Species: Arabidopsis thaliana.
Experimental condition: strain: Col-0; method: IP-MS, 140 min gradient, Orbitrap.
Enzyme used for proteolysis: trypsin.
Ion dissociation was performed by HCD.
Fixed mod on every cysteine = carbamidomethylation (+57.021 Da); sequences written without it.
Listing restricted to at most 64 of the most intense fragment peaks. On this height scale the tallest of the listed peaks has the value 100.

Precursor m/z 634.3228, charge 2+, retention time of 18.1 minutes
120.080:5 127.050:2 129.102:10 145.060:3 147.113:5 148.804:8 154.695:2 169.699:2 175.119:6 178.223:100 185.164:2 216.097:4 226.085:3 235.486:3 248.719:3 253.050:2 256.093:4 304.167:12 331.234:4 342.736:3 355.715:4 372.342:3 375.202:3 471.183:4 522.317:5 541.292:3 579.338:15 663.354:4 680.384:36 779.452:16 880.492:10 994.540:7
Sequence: GSENTVTGPHIR
ID confidence: very high, 99%
PTMs: none; Calculated mass: 1266.6317 Da; Explained intensity: 38%; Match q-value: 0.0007; Precursor neutral mass: 1266.631 Da; Order not fixed by the main ion series: G1-S2, P9-I11
Peak annotations:
175.119: y1
522.317: y4
579.338: y5
680.384: y6
779.452: y7
880.492: y8
994.540: y9
145.060: b2
663.354: y6-NH3
127.050: b2-H2O
256.093: b3-H2O
471.183: b5-H2O